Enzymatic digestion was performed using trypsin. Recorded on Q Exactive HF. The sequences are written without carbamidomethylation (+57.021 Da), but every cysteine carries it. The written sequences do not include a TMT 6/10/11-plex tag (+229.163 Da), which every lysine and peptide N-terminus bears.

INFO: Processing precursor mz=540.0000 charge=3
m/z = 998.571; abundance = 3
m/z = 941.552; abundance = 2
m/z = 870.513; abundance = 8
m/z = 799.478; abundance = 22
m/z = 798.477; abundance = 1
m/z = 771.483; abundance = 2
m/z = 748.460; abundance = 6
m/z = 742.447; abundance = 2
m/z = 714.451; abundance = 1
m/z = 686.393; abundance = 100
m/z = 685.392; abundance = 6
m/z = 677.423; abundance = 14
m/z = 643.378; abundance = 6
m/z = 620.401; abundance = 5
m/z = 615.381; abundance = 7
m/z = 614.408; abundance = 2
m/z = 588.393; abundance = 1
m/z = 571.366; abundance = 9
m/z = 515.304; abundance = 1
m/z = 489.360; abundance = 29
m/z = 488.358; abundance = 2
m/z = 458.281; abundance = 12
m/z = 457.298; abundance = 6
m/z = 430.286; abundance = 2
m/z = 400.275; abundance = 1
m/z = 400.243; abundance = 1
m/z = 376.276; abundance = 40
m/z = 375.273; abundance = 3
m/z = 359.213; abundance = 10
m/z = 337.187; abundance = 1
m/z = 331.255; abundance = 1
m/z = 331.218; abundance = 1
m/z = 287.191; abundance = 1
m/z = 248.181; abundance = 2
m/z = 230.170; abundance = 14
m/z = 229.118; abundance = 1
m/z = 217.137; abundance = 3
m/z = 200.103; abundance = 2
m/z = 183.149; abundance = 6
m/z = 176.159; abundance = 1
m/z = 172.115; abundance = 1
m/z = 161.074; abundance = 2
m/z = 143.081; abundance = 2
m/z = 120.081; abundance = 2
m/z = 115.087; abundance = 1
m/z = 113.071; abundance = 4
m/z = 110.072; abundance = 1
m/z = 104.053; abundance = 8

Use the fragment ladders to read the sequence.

The precursor has m/z 540.0000 and charge 3+, which gives a neutral mass of 1616.978 Da.

Here is the y series, read from the C-terminus and starting from water plus a proton (19.018):
y1 376.276: +357.258 = K(+229.16)
y2 489.360: +113.084 = L/I
y3 620.401: +131.041 = M
y4 677.423: +57.022 = G
y5 748.460: +71.037 = A
How far from the last y ion to MH+? 869.53 = a gap, not read here

b ladder, starting at 1.007 for a proton, read from the N-terminus:
b1 359.213: +358.206 = E with the terminal +229.16
b2 458.281: +99.068 = V
b3 571.366: +113.085 = L/I
b4 686.393: +115.027 = D
b5 799.478: +113.085 = L/I
b6 870.513: +71.035 = A
b7 941.552: +71.039 = A
b8 998.571: +57.019 = G
From the final b ion to the full peptide (MH+, water subtracted): 601.40 = a gap, not read here

The peptide assignment is EVLDIAAGMIK, for which the calculated mass is 1616.958 Da. Caveat: nothing in these steps tells L from I.

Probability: 90%
Peak labels: b4 (686.393) | y1 (376.276) | y2 (489.360) | b5 (799.478) | y4 (677.423) | cleaved tag (230.170) | b2 (458.281) | b1 (359.213) | b3 (571.366) | imm. M (104.053) | b6 (870.513) | y5 (748.460) | y3 (620.401) | b8 (998.571) | a2 (430.286) | b7 (941.552) | AA internal (143.081) | a5 (771.483) | AAG internal (200.103) | a1 (331.218) | AA-CO internal (115.087) | LD internal (229.118) | y8-H2O++ (515.304)